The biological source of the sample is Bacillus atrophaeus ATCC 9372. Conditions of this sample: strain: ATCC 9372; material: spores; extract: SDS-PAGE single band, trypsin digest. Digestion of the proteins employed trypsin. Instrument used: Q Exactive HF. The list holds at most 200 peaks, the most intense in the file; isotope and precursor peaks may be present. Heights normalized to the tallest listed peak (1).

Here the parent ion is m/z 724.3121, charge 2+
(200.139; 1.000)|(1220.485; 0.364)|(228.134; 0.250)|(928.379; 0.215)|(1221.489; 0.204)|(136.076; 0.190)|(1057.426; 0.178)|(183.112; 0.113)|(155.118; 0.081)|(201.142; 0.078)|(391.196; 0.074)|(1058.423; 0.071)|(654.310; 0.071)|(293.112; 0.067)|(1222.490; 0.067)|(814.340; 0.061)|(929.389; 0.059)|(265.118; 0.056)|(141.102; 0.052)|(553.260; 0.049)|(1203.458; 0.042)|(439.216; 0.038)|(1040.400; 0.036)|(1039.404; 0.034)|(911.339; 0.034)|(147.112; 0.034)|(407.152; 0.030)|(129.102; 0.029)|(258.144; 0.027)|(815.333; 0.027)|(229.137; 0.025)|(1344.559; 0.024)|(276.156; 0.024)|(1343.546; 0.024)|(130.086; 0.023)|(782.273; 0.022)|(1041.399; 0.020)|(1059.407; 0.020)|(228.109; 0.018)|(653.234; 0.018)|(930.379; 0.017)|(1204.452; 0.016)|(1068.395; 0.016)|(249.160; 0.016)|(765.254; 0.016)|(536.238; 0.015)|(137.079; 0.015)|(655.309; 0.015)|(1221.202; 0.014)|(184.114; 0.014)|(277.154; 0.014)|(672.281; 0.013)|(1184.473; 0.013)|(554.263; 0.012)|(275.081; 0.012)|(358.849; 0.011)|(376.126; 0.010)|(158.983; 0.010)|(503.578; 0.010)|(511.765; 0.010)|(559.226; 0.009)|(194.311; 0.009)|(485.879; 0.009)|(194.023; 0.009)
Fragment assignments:
129.10 → y_1-H2O
130.09 → y_1-NH3
136.08 → imm Y
137.08 → imm Y isotope
147.11 → y_1
200.14 → a_2
201.14 → a_2 isotope
228.13 → b_2
229.14 → b_2 isotope
249.16 → internal-IY-CO
258.14 → y_2-H2O
265.12 → internal-YE-CO
275.08 → internal-NC[Carbamidomethyl]
276.16 → y_2
277.15 → internal-IY
293.11 → internal-YE
376.13 → internal-NC[Carbamidomethyl]T
391.20 → b_3
407.15 → internal-YEN
439.22 → y_3
536.24 → y_4-NH3
553.26 → y_4
554.26 → y_4 isotope
654.31 → y_5
655.31 → y_5 isotope
814.34 → y_6
928.38 → y_7
929.39 → y_7 isotope
1039.40 → y_8-H2O
1040.40 → y_8-NH3
1041.40 → y_8-NH3 isotope
1057.43 → y_8
1058.42 → y_8 isotope
1203.46 → y_9-NH3
1204.45 → y_9-NH3 isotope
1220.49 → y_9
1221.49 → y_9 isotope
1222.49 → y_9 2nd isotope
Potential peptides:
1. NIYENC[Carbamidomethyl]TNYEK (confident)
Molecular formula: C61H90N16O23S; Explained intensity: 85%; Cleavages seen: 9 of 10; From protein: 2-methylcitrate dehydratase (prpD, A0ABM5LYS3); Species: Bacillus atrophaeus; Measured neutral mass: 1446.610 Da; Stretches of unproven order: N1-I2